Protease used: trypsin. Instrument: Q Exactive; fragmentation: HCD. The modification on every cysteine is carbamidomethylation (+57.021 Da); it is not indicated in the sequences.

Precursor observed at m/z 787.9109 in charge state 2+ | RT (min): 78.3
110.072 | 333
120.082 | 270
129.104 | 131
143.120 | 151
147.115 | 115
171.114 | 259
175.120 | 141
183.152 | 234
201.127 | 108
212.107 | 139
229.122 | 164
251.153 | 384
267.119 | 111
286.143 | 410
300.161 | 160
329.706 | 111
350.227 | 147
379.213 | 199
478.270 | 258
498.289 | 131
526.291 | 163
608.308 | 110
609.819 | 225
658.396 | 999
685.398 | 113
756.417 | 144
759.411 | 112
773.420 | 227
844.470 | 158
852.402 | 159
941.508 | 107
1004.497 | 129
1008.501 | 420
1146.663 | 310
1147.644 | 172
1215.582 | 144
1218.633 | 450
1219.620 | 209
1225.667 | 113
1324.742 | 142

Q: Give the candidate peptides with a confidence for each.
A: LDGAPIGVMDQSLMK - very strong, 99%

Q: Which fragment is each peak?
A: 129.104 = y1-H2O, 147.115 = y1, 201.127 = a2, 229.122 = b2, 286.143 = b3, 478.270 = y4, 609.819 = y11^2, 852.402 = y7, 1008.501 = y9, 1218.633 = y11

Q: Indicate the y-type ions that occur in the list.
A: y1, y4, y7, y9 and y11.

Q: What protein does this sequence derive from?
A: Band 4.1-like protein 2 (EPB41L2, O43491), residues 551 to 565.